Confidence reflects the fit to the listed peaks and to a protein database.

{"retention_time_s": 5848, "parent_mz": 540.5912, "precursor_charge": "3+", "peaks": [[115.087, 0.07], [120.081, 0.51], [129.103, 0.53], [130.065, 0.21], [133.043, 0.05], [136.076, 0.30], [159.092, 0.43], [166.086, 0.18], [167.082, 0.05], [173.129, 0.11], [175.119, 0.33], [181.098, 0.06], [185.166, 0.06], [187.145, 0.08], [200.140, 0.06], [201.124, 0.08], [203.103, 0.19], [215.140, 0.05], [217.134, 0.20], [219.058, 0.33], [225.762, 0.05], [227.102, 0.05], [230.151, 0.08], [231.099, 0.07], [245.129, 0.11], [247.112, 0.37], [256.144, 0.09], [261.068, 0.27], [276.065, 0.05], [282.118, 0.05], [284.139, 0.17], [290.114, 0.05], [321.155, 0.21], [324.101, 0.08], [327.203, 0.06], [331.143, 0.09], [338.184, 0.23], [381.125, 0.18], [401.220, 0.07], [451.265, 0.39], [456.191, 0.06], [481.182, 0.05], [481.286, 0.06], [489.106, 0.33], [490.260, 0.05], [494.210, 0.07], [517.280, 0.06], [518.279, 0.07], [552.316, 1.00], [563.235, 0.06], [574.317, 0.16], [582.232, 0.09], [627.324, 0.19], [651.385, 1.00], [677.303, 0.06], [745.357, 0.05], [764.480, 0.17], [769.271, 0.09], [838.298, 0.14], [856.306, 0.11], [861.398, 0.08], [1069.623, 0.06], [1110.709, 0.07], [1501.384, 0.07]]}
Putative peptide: YC[Carbamidomethyl]GLC[Carbamidomethyl]DSIVTIYR
Est. probability: 99%
Alternatives: -
Modifications: carbamidomethylation on C2 and carbamidomethylation on C5 | Formula: C70H110N18O22S2 | Monoisotopic mass: 1618.7483 Da | Error: +2.1 ppm | Intensity explained: 41% | Bond coverage: 10 of 12 | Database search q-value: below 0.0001 | From protein: Mitochondrial carrier homolog 2 (Mtch2, Q791V5) | Protein positions: 159-171 | Observed mass: 1618.752 Da
Peak assignments: y1+ at 175.119; y2+ at 338.184; y3+ at 451.265; y4+ at 552.316; y5+ at 651.385; y6+ at 764.480; b2+ at 324.101; b3+ at 381.125; b4+ at 494.210; b6+ at 769.271; b7+ at 856.306; y2-NH3+ at 321.155; b7-H2O+ at 838.298; internal-C[Carbamidomethyl]GL at 331.143; immonium C(cam) at 133.043; immonium Y at 136.076

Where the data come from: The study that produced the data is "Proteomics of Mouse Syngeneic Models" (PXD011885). Organism: Mus musculus. Lysis in 100 mM sodium carbonate; 20,000 g pellet as membrane fraction solubilised in RIPA; FASP digestion with trypsin/LysC; nano-LC C18 EASY-Spray column on Q Exactive, label-free (LFQ). Sample conditions: strain: RENCA; tumor type: renal cancer; extract: membrane-enriched fraction. The peptides come from proteins digested with trypsin. MS instrument: Q Exactive | fragmentation: HCD.